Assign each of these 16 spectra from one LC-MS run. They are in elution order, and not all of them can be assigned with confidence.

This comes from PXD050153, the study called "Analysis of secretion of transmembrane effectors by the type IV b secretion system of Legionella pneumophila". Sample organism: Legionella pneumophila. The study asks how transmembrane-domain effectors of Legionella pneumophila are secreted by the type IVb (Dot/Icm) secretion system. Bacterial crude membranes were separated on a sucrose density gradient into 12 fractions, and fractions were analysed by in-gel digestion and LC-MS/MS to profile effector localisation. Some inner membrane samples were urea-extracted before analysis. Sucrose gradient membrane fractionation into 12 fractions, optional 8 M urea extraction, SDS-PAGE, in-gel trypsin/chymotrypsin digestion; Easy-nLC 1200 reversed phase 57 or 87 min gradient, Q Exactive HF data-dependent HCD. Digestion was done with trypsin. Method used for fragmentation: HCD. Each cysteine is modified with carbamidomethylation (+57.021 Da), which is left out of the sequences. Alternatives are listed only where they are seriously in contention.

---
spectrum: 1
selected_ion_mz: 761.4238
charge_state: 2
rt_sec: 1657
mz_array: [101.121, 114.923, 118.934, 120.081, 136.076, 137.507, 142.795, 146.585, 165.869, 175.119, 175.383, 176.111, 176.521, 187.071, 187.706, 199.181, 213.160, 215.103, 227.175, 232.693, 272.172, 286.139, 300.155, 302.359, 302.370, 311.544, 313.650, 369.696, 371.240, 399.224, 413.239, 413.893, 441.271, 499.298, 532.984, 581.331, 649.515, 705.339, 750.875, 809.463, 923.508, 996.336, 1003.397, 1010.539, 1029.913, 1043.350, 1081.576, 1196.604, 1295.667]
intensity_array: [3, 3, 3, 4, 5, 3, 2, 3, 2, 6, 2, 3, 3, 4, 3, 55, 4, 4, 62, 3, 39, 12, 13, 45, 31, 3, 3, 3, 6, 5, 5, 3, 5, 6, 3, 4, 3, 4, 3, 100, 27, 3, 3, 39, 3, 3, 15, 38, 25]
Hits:
* ILVDASNPNVQVPR, probability 99%
Assignments:
175.119: y1+
272.172: y2+
371.240: y3+
499.298: y4+
809.463: y7+
923.508: y8+
1010.539: y9+
1081.576: y10+
1196.604: y11+
1295.667: y12+
227.175: b2+
441.271: b4+
581.331: b6-H2O+
199.181: a2+
187.071: internal DA
213.160: internal LV
215.103: internal VD
286.139: internal VDA
399.224: internal LVDA

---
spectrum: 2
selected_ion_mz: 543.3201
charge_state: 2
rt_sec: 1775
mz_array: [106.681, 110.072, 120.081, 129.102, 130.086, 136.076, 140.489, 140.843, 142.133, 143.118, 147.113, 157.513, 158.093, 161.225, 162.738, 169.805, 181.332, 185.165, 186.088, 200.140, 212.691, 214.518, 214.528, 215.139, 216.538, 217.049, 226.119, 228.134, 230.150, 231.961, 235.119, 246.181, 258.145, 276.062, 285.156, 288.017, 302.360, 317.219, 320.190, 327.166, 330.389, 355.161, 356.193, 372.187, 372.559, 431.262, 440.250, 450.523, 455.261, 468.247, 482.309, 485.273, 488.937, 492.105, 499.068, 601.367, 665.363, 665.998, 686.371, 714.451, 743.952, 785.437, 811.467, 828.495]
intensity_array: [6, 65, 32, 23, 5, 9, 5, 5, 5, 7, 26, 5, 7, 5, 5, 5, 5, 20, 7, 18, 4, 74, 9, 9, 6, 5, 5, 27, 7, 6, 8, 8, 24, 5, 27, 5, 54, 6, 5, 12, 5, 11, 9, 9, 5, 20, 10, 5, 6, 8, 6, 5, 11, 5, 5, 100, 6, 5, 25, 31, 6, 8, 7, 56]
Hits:
* SGINLGINAVK, probability 99%
Assignments:
147.113: y1+
246.181: y2+
317.219: y3+
431.262: y4+
601.367: y6+
714.451: y7+
828.495: y8+
258.145: b3+
372.187: b4+
485.273: b5+
129.102: y1-H2O+
130.086: y1-NH3+
811.467: y8-NH3+
355.161: b4-NH3+
468.247: b5-NH3+
230.150: a3+
285.156: internal GIN
356.193: internal GINA

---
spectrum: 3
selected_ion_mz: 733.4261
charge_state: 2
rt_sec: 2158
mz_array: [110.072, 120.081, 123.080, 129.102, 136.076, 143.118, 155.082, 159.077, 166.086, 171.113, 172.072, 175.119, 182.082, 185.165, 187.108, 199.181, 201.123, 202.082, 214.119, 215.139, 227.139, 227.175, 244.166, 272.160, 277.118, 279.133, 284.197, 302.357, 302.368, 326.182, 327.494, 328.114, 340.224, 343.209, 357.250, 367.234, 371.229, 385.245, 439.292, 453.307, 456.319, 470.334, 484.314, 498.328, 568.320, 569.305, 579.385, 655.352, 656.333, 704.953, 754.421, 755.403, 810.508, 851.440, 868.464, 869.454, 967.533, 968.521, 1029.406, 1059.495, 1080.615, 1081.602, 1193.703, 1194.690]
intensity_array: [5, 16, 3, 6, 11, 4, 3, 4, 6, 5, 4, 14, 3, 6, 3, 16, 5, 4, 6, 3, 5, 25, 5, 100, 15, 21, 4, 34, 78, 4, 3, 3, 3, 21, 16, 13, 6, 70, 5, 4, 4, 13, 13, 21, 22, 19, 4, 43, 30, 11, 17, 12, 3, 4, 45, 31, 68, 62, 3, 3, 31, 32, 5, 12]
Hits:
* TGILIVNVSPQPAR at M+1, probability 90%
Assignments:
175.119: y1+
343.209: y3+
568.320: y5+
655.352: y6+
754.421: y7+
868.464: y8+
967.533: y9+
1080.615: y10+
1193.703: y11+
159.077: b2+
272.160: b3+
385.245: b4+
498.328: b5+
810.508: b8+
326.182: y3-NH3+
851.440: y8-NH3+
367.234: b4-H2O+
579.385: b6-H2O+
244.166: a3+
357.250: a4+
470.334: a5+
143.118: internal GI-CO
171.113: internal GI
187.108: internal VS
199.181: internal IL-CO
214.119: internal VN
227.175: internal IL
284.197: internal GIL

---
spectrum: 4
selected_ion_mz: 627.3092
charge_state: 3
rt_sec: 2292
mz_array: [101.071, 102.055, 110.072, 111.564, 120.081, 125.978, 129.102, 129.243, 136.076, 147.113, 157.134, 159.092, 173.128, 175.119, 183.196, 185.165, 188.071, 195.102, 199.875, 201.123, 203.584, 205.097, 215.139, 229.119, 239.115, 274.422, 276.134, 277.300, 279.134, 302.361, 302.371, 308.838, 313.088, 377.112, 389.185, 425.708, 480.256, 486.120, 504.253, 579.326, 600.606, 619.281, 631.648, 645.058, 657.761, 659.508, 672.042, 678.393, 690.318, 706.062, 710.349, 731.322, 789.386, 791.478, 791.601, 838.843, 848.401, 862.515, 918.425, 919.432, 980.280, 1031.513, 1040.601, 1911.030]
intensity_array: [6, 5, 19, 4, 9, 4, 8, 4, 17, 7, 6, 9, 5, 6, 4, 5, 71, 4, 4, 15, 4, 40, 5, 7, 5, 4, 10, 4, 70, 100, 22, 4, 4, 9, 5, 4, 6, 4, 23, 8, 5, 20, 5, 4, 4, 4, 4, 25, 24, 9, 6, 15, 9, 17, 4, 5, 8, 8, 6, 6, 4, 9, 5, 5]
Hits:
* M[Oxidation]IQMQTVLEVADNSGAR at M+1, probability 85%
* MIQM[Oxidation]QTVLEVADNSGAR at M+1, probability 10%
Assignments under the best match:
175.119: y1+
504.253: y5+
619.281: y6+
690.318: y7+
789.386: y8+
918.425: y9+
1031.513: y10+
389.185: b3+
848.401: b7+
731.322: b6-H2O+
101.071: Imm-Q
102.055: Imm-E
919.432: y9+ iso1

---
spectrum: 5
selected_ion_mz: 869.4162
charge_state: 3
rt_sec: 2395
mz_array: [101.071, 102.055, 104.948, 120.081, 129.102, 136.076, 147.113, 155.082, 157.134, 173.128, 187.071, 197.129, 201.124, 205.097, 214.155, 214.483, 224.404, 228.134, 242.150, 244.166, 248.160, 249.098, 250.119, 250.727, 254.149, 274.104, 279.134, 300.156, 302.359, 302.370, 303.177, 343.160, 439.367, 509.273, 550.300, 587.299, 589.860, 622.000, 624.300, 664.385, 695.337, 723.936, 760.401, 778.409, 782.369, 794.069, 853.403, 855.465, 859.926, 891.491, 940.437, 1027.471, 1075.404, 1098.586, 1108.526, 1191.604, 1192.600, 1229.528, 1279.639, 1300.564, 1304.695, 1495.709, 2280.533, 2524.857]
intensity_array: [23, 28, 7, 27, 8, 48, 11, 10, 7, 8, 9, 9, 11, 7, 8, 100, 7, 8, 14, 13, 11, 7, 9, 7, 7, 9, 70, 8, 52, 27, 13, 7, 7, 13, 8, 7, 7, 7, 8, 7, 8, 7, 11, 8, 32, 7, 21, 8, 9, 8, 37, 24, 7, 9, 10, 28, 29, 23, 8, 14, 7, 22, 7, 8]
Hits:
* EHIGLIDIN[Deamidated]GEIADSSSASADNFTK at M+1, probability 75%
* EHIGLIDINGEIADSSSASADNFTK at M+2, probability 15%
Assignments under the best match:
147.113: y1+
248.160: y2+
509.273: y4+
624.300: y5+
695.337: y6+
782.369: y7+
853.403: y8+
940.437: y9+
1027.471: y10+
1229.528: y12+
1300.564: y13+
550.300: b5+
778.409: b7+
891.491: b8+
129.102: y1-H2O+
249.098: b2-H2O+
760.401: b7-H2O+
102.055: a1+
274.104: internal ADS
300.156: internal GEI
120.081: Imm-F

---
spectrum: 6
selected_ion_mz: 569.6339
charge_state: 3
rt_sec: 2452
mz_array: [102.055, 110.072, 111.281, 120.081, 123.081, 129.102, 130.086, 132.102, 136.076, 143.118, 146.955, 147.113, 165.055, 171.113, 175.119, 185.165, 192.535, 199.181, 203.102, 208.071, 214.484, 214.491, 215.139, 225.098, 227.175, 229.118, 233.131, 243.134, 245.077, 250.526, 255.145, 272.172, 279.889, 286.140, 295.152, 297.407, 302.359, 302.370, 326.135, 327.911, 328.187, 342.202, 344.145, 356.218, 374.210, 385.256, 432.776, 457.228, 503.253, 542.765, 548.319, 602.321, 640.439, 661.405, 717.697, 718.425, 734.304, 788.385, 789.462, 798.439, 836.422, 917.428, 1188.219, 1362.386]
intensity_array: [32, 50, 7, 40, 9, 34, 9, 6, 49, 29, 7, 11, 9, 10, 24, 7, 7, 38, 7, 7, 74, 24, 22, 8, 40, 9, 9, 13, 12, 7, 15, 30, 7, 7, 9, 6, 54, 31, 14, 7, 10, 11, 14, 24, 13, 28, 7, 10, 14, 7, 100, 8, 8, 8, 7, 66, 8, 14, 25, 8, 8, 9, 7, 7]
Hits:
* M[Oxidation]IIEVADEAGIYIPR at M+1, probability 99%
Assignments:
175.119: y1+
272.172: y2+
385.256: y3+
548.319: y4+
661.405: y5+
718.425: y6+
789.462: y7+
374.210: b3+
503.253: b4+
602.321: b5+
788.385: b7+
917.428: b8+
255.145: y2-NH3+
233.131: a2+
286.140: internal VAD
342.202: internal IEV
356.218: internal IIE
102.055: Imm-E
136.076: Imm-Y

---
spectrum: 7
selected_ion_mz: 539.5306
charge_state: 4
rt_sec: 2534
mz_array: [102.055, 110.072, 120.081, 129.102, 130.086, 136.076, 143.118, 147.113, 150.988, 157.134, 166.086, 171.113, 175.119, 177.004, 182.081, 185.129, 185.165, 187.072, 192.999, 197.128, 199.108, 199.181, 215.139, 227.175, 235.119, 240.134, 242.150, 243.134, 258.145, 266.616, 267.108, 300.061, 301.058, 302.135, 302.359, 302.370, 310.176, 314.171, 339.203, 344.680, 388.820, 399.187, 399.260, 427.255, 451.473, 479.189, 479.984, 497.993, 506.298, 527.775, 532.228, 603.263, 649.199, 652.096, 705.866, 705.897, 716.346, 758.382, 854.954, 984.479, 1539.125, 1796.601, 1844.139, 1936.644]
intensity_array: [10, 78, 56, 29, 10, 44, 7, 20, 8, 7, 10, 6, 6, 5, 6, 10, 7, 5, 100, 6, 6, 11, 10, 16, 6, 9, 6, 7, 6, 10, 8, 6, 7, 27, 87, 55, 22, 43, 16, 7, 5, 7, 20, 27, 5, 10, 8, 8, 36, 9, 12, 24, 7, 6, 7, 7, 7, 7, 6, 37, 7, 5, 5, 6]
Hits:
* HEAGHAIVGLSVPEHDPVYK, probability 90%
Assignments:
147.113: y1+
310.176: y2+
506.298: y4+
758.382: y6+
984.479: y8+
267.108: b2+
532.228: b5+
266.616: b5++
603.263: b6+
302.135: b6++
716.346: b7+
129.102: y1-H2O+
130.086: y1-NH3+
527.775: b11-H2O++
240.134: internal GLS-H2O
258.145: internal GLS
479.189: internal PEHD
102.055: Imm-E
110.072: Imm-H
136.076: Imm-Y

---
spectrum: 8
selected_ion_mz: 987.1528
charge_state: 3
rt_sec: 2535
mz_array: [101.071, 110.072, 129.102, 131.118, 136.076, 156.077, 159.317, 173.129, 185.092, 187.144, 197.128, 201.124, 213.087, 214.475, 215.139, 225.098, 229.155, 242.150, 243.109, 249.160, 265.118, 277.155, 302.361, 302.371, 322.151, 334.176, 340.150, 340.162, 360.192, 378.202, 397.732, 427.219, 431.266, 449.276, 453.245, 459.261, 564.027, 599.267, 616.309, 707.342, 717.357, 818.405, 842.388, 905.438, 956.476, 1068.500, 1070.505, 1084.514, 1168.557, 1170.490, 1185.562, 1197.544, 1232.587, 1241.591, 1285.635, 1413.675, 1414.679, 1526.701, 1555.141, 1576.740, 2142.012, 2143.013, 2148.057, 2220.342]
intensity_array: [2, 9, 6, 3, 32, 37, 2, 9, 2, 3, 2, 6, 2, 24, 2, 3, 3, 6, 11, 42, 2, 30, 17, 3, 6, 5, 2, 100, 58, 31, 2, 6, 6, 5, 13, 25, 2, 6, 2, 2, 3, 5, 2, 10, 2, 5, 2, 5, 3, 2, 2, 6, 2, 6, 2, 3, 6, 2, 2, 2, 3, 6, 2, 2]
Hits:
* YITVPSLEGDKDIETVEYSTTYIPSH at M+2, probability 99%
Assignments:
156.077: y1+
243.109: y2+
340.162: y3+
453.245: y4+
616.309: y5+
717.357: y6+
818.405: y7+
905.438: y8+
1068.500: y9+
1197.544: y10+
1526.701: y13+
277.155: b2+
378.202: b3+
225.098: y2-H2O+
322.151: y3-H2O+
360.192: b3-H2O+
459.261: b4-H2O+
249.160: a2+
173.129: internal TV-CO
185.092: internal PS
187.144: internal IT-CO
197.128: internal VP
201.124: internal TV
215.139: internal IT
265.118: internal TY
427.219: internal PSLE
599.267: internal PSLEGD
110.072: Imm-H
136.076: Imm-Y

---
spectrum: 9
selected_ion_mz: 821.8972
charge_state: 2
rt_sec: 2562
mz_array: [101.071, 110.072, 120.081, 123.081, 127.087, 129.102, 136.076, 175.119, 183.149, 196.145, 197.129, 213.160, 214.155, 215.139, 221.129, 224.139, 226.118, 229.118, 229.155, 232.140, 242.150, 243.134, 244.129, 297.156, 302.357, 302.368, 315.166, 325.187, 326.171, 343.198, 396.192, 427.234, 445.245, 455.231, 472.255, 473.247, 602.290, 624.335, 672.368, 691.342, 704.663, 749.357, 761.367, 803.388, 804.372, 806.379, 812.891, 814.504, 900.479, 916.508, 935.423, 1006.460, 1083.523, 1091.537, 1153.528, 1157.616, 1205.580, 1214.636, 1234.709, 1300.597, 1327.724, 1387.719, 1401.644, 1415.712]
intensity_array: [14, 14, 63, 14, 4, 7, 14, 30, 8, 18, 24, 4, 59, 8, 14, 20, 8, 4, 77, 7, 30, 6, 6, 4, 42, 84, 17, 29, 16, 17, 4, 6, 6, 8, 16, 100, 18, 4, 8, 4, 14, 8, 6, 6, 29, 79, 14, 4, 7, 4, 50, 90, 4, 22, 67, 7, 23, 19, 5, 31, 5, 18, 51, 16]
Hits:
* QLTFFAEGFEPGSGR, probability 50%
* QITFFAEGFEPGSGR, probability 50%
Assignments under the best match:
175.119: y1+
232.140: y2+
473.247: y5+
602.290: y6+
749.357: y7+
806.379: y8+
935.423: y9+
1006.460: y10+
1153.528: y11+
1300.597: y12+
1401.644: y13+
242.150: b2+
343.198: b3+
224.139: b2-H2O+
325.187: b3-H2O+
326.171: b3-NH3+
472.255: b4-H2O+
691.342: b6-NH3+
101.071: a1+
214.155: a2+
812.891: prec-H2O++
197.129: internal LT-H2O
215.139: internal LT
396.192: internal TFF
120.081: Imm-F

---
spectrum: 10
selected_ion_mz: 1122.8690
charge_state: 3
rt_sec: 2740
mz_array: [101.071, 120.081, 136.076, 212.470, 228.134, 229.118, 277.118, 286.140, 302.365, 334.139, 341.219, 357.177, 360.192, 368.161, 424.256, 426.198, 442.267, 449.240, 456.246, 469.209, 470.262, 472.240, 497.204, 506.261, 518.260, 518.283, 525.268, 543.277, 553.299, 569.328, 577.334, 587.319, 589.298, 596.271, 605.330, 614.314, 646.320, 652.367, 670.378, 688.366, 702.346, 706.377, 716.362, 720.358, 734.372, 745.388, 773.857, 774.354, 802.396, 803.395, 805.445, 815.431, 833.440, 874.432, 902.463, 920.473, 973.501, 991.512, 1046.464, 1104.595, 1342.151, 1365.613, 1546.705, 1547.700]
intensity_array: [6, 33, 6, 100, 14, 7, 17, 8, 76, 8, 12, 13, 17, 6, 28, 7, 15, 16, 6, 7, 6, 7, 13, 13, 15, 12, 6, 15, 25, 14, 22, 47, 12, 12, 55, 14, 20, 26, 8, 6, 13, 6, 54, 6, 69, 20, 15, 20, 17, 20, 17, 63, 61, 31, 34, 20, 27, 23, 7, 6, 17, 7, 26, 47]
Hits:
* YGFEVSPEQAN[Deamidated]AAIVQIPQFQEDGHFSAQR at M+2, probability 55%
* YGFEVSPEQ[Deamidated]ANAAIVQIPQFQEDGHFSAQR at M+2, probability 15%
* YGFEVSPEQANAAIVQIPQFQ[Deamidated]EDGHFSAQR at M+2, probability 5%
* YGFEVSPEQANAAIVQ[Deamidated]IPQFQEDGHFSAQR at M+2, probability 5%
* anything else, probability 20%
Assignments under the best match:
802.396: y7+
1046.464: y9+
1546.705: y13+
773.857: y13++
368.161: b3+
497.204: b4+
596.271: b5+
469.209: a4+
101.071: Imm-Q
120.081: Imm-F
136.076: Imm-Y
774.354: y13++ iso1
803.395: y7+ iso1
1547.700: y13+ iso1

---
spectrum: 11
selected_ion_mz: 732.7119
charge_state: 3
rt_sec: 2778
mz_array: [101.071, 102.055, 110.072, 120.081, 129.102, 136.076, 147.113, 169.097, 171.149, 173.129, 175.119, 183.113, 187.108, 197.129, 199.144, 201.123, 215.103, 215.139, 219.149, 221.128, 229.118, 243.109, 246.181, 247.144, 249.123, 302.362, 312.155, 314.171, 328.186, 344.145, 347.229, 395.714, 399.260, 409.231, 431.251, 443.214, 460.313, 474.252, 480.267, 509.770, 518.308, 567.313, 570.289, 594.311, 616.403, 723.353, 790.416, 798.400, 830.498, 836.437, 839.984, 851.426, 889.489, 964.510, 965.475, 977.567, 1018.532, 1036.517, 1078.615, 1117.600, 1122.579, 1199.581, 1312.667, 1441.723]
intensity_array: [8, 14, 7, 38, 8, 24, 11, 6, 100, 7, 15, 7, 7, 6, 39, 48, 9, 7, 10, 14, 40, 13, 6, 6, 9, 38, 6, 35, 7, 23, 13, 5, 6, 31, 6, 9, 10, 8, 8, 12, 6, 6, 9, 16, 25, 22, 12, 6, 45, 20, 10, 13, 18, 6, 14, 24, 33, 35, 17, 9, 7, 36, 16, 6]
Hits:
* VVDIDVNQLYAELENAPHR at M+1, probability 98%
Assignments:
175.119: y1+
409.231: y3+
480.267: y4+
594.311: y5+
723.353: y6+
836.437: y7+
965.475: y8+
1036.517: y9+
1199.581: y10+
1312.667: y11+
199.144: b2+
314.171: b3+
171.149: a2+
328.186: internal VDI
344.145: internal DID
443.214: internal VDID
101.071: Imm-Q
102.055: Imm-E
110.072: Imm-H
136.076: Imm-Y

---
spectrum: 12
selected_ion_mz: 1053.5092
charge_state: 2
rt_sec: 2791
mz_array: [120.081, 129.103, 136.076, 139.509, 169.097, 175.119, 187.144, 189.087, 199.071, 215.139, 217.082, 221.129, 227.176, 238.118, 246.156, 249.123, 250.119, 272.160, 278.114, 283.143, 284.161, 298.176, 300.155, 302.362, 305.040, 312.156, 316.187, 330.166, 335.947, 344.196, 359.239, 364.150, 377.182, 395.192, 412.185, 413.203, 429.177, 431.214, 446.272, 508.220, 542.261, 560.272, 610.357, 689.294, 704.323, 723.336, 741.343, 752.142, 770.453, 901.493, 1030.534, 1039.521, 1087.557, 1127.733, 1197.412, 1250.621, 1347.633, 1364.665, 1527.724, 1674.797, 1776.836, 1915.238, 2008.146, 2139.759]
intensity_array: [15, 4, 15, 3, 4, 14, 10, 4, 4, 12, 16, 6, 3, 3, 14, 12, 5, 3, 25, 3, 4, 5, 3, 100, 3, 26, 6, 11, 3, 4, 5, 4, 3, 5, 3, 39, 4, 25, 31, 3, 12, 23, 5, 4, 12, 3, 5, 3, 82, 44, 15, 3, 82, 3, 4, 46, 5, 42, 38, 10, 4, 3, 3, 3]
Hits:
* DTLTFYNYGEMPNISIAR at M+1, probability 99%
Assignments:
175.119: y1+
246.156: y2+
359.239: y3+
446.272: y4+
770.453: y7+
901.493: y8+
1030.534: y9+
1087.557: y10+
1250.621: y11+
1364.665: y12+
1527.724: y13+
1674.797: y14+
217.082: b2+
330.166: b3+
431.214: b4+
741.343: b6+
1347.633: y12-NH3+
199.071: b2-H2O+
312.156: b3-H2O+
413.203: b4-H2O+
560.272: b5-H2O+
723.336: b6-H2O+
189.087: a2+
187.144: internal TL-CO
215.139: internal TL
221.129: internal TF-CO
249.123: internal TF
250.119: internal YN-CO
272.160: internal SIA
278.114: internal YN
298.176: internal TLT-H2O
316.187: internal TLT
412.185: internal TFY
120.081: Imm-F
136.076: Imm-Y

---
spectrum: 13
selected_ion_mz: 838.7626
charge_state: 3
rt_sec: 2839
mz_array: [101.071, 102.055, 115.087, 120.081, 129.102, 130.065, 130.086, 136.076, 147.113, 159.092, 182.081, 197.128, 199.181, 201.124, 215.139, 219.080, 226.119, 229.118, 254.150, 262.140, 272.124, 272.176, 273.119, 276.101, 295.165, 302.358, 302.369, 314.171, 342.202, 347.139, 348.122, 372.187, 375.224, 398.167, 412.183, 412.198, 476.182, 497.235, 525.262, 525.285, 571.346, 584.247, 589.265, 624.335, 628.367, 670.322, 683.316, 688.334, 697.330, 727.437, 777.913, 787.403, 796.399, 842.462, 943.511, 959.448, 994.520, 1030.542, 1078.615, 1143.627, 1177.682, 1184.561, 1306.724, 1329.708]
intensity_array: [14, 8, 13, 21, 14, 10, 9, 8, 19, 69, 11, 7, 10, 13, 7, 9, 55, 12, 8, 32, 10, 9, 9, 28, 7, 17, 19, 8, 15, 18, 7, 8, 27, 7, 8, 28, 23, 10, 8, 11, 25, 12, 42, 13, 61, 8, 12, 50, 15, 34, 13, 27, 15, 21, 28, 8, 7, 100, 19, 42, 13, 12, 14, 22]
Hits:
* GAM[Oxidation]AELVVGDPQWLSTDVGPVIDK at M+1, probability 99%
Assignments:
147.113: y1+
262.140: y2+
375.224: y3+
571.346: y5+
628.367: y6+
727.437: y7+
842.462: y8+
943.511: y9+
1030.542: y10+
1143.627: y11+
1329.708: y12+
777.913: y14++
276.101: b3+
347.139: b4+
476.182: b5+
589.265: b6+
688.334: b7+
787.403: b8+
959.448: b10+
1184.561: b12+
129.102: y1-H2O+
130.086: y1-NH3+
412.183: b5-CH4SO+
624.335: b7-CH4SO+
670.322: b7-H2O+
101.071: a2+
197.128: internal PV
201.124: internal LS
219.080: internal AM[Oxidation]
226.119: internal PQ
229.118: internal ID
254.150: internal VGP
272.124: internal VGD
314.171: internal AEL
342.202: internal ELV
348.122: internal M[Oxidation]AE
398.167: internal GDPQ
412.198: internal PQW
525.285: internal PQWL
102.055: Imm-E
159.092: Imm-W

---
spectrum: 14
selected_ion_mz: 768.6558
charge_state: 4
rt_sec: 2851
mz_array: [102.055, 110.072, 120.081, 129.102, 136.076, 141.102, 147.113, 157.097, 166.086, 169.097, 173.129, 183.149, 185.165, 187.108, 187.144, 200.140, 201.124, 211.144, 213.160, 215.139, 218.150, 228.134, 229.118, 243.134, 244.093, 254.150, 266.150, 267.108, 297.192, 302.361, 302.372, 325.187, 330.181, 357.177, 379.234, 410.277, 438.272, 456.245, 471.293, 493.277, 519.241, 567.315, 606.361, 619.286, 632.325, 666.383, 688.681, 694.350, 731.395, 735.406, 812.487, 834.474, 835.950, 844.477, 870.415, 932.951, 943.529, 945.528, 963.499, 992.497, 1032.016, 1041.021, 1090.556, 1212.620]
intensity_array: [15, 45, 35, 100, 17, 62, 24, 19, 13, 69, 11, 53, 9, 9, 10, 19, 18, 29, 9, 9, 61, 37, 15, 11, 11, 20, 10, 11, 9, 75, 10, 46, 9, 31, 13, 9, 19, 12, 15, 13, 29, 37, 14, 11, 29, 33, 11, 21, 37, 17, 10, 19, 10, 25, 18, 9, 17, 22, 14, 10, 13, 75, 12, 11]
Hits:
* GVPAPINLEVPPYHFLDEHTIVIGEDAK at M+1, probability 90%
Assignments:
147.113: y1+
218.150: y2+
519.241: y5+
632.325: y6+
731.395: y7+
844.477: y8+
945.528: y9+
992.497: y17++
1041.021: y18++
694.350: y18+++
1090.556: y19++
157.097: b2+
254.150: b3+
325.187: b4+
200.140: y2-H2O+
201.124: y2-NH3+
1032.016: y18-H2O++
129.102: a2+
297.192: a4+
141.102: internal PA-CO
169.097: internal PA
183.149: internal PI-CO
185.165: internal IV-CO
187.144: internal TI-CO
211.144: internal PI
213.160: internal IV
215.139: internal TI
228.134: internal IN
229.118: internal EV
243.134: internal LE
266.150: internal PAP
267.108: internal EH
357.177: internal NLE
379.234: internal PAPI
438.272: internal PINL
456.245: internal NLEV
493.277: internal PAPIN
567.315: internal PINLE
606.361: internal PAPINL
666.383: internal PINLEV
102.055: Imm-E
110.072: Imm-H
120.081: Imm-F
136.076: Imm-Y

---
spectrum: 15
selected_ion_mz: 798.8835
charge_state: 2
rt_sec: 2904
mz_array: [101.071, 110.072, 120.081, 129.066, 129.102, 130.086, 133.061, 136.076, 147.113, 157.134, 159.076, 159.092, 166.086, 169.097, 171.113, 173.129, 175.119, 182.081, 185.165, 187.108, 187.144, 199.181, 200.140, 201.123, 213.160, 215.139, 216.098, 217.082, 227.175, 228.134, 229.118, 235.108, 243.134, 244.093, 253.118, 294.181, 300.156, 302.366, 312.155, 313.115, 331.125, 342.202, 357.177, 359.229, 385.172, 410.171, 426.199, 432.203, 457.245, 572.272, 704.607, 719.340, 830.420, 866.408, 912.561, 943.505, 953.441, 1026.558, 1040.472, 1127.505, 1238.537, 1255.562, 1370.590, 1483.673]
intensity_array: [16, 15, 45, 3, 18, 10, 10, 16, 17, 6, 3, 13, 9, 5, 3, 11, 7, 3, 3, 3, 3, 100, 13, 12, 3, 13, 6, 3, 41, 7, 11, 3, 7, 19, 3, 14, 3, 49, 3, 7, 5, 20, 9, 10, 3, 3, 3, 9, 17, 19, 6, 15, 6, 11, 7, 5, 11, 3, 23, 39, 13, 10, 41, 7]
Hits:
* ILDQSSSFFDYFK, probability 99%
Assignments:
147.113: y1+
294.181: y2+
457.245: y3+
572.272: y4+
719.340: y5+
866.408: y6+
953.441: y7+
1040.472: y8+
1127.505: y9+
1255.562: y10+
1370.590: y11+
1483.673: y12+
227.175: b2+
342.202: b3+
129.102: y1-H2O+
130.086: y1-NH3+
1238.537: y10-NH3+
199.181: a2+
201.123: internal LD-CO
216.098: internal QS
229.118: internal LD
235.108: internal SF
244.093: internal DQ
313.115: internal DQS-H2O
331.125: internal DQS
357.177: internal LDQ
410.171: internal FFD
101.071: Imm-Q
120.081: Imm-F
136.076: Imm-Y

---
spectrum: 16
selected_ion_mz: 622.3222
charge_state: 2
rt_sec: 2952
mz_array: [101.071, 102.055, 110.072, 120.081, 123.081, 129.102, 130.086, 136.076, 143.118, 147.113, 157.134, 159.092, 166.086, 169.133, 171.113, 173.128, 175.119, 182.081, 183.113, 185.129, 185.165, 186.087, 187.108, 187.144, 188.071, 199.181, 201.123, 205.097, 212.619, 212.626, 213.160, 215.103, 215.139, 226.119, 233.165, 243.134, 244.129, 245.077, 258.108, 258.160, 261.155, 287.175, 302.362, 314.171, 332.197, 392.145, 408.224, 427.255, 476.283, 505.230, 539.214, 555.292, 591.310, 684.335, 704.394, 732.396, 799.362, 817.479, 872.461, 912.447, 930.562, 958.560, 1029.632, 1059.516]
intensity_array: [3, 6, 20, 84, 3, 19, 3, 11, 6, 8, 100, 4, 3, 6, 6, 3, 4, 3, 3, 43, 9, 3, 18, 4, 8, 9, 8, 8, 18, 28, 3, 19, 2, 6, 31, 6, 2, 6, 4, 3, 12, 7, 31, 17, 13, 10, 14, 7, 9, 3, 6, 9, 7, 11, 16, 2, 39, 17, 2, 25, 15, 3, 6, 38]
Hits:
* AIFLDEFFNK, probability 99%
Assignments:
147.113: y1+
261.155: y2+
408.224: y3+
555.292: y4+
684.335: y5+
799.362: y6+
912.447: y7+
1059.516: y8+
185.129: b2+
332.197: b3+
129.102: y1-H2O+
130.086: y1-NH3+
244.129: y2-NH3+
157.134: a2+
245.077: internal DE
392.145: internal DEF
505.230: internal FLDE
539.214: internal DEFF
102.055: Imm-E
120.081: Imm-F